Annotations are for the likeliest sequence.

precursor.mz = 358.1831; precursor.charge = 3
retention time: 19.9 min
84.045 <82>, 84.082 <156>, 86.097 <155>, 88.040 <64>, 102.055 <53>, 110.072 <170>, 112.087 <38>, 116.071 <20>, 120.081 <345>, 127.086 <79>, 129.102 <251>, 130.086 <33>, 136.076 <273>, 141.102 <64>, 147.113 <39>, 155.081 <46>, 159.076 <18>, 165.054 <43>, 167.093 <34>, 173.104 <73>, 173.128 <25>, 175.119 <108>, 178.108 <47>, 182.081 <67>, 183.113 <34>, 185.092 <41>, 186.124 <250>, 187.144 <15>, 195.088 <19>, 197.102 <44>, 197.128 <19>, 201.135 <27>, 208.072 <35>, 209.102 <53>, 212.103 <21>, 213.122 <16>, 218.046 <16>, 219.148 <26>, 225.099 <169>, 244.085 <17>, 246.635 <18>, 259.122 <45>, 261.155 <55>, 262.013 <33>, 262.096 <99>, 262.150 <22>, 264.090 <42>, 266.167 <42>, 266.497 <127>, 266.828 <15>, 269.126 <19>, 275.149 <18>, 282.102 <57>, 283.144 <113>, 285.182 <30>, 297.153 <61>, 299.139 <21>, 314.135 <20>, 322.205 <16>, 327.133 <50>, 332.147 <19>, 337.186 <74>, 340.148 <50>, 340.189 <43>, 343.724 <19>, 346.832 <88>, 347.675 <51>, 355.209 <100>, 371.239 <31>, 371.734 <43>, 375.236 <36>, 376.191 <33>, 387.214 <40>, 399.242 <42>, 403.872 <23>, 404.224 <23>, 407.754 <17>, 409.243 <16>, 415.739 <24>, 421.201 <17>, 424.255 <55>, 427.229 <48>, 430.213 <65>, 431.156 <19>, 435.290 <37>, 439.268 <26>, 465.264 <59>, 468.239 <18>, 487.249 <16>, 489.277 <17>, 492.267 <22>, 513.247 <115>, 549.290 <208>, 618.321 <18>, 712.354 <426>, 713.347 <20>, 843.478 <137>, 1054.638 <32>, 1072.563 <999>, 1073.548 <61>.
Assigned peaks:
ion	m/z
y1 +K	147.11
y3 +HA	355.21
y3^2	178.11
y4 +H	492.27
y4^2	246.64
y5 +G	549.29
y5^2	275.15
y6 +Y	712.35
y7^2 +F	430.21
y1-H2O	129.10
y1-NH3	130.09
a2	186.12
internal GHH	332.15
imm. K-NH3	84.08
imm. H	110.07
imm. F	120.08
imm. Y	136.08
Peptide matches:
1. NVFYGHHAK (99%)
Formula: C50H69N15O12 | Precursor error: +2.3 ppm | Explained intensity: 34% | Bonds covered: 6 of 8 | Source protein: WD repeat-containing protein 1 (WDR1, O75083) | Protein positions: 526-534 | Species: Homo sapiens | Order not shown by the fragments: N1-V2, H7-A8

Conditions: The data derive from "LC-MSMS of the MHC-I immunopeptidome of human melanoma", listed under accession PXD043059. Sample origin: Homo sapiens. The sample: extract: MHC class I immunoprecipitated peptides. No enzymatic digestion preceded the measurement of these peptides. Mass spectrometer used: orbitrap.